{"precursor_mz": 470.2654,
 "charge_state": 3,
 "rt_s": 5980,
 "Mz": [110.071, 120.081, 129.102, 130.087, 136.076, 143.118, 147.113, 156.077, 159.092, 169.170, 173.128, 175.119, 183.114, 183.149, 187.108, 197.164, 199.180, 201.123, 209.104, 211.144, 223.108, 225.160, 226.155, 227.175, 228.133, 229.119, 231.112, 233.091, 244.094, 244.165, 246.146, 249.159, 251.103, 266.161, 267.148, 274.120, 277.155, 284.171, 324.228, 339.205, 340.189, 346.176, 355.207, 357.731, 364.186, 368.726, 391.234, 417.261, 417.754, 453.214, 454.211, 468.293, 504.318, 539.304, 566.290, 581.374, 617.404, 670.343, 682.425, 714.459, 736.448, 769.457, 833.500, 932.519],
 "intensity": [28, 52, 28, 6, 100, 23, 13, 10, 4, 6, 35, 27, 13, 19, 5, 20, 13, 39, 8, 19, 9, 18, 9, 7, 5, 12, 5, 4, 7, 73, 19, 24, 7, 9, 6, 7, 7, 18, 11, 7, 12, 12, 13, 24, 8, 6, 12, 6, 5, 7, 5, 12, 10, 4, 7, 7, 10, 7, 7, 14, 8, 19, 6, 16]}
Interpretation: IYSLYSTLLAHK
Assignment confidence: 99%
PTMs: none
Molecular formula: C67H105N15O18
Theoretical neutral mass: 1407.7762 Da
Error: -1.3 ppm
Matched intensity: 34%
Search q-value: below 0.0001
Protein: Small subunit processome component 20 homolog (Utp20, Q5XG71)
Taxon: Mus musculus
Observed mass: 1407.774 Da
Residues whose order the peaks leave open: I1-Y2
Peak assignments:
Imm-Y	136.076
y1-H2O	129.102
Imm-H	110.071
a2	249.159
y7	769.457
y2	284.171
y8	932.519
y1	147.113
y3	355.207
y4	468.293
b3-H2O	346.176
y2-H2O	266.161
b3	364.186
y6	682.425
b2	277.155
y5	581.374
y2-NH3	267.148
y1-NH3	130.087

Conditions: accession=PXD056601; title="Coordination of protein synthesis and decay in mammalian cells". Sample species: Mus musculus. Digestion enzyme: trypsin. Mass spectrometer: Orbitrap Exploris 480. Fragmentation method: HCD.